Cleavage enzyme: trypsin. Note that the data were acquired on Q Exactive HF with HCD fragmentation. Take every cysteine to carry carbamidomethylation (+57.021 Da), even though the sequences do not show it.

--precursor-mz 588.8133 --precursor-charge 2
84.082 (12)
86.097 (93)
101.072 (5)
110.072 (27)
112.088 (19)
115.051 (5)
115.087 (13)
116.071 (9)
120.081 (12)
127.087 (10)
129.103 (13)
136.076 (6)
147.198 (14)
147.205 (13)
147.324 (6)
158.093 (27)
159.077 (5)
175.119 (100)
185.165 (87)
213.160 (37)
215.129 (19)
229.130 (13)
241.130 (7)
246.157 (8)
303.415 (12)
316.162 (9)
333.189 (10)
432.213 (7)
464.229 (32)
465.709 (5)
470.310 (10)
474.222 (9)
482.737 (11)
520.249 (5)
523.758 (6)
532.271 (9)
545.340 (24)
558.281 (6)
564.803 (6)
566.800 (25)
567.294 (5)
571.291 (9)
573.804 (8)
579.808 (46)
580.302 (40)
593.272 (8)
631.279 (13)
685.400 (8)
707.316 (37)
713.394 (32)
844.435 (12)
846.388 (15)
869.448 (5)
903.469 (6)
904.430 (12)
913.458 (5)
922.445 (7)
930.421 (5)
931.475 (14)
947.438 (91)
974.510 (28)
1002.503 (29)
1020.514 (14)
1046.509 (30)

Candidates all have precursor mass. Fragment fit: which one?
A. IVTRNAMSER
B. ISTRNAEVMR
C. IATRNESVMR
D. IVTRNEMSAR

Candidate D: IVTRNEMSAR. Per candidate, the matched b and y ions number 9 for A, 3 for B, 3 for C and 15 for D.

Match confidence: firm, 99%
Annotated peaks: 175.12 is y1; 86.10 is L/I immonium; 947.44 is y8-NH3; 185.17 is a2; 579.81 is p-H2O^2; 580.30 is p-NH3^2; 213.16 is b2; 707.32 is y6; 713.39 is b6; 464.23 is y4; 1046.51 is y9-NH3; 1002.50 is b9; 974.51 is a9; 158.09 is y1-NH3; 112.09 is R-NH3 immonium; 846.39 is y7-NH3; 931.48 is b8; 229.13 is y2-NH3; 844.44 is b7; 482.74 is y8^2; 470.31 is b4; 333.19 is y3; 532.27 is y9^2; 474.22 is y8-NH3^2; 316.16 is y3-NH3; 685.40 is a6; 593.27 is y5; 246.16 is y2; 432.21 is y7^2; 903.47 is a8; 523.76 is y9-NH3^2; 913.46 is b8-H2O; 159.08 is SA internal